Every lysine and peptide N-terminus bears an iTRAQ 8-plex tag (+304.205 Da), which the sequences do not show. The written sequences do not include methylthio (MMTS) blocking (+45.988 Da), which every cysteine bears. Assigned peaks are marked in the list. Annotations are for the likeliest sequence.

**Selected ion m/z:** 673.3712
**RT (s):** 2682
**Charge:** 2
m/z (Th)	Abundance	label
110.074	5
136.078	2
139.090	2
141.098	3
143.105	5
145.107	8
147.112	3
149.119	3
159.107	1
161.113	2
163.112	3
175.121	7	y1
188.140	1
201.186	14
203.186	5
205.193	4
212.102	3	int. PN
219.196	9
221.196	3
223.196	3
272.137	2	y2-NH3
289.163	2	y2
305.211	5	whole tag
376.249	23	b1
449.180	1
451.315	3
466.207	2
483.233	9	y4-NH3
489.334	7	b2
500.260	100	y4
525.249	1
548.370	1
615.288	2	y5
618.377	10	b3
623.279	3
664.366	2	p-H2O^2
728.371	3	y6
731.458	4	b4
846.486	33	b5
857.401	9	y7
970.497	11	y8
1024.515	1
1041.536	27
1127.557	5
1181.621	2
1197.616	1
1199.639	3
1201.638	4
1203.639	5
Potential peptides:
#1 ALEIDPNNR, secure, 99%
Matched intensity: 63% | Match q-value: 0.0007 | Measured neutral mass: 1344.728 Da | Residues the ladder does not order: P6-N7

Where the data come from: The study's record names Lupinus albus and Lupinus mutabilis. Recorded for this sample: material: embryonic axes; time: 96 h in vitro culture; medium: Heller medium. Enzyme: trypsin. MS used: Q Exactive.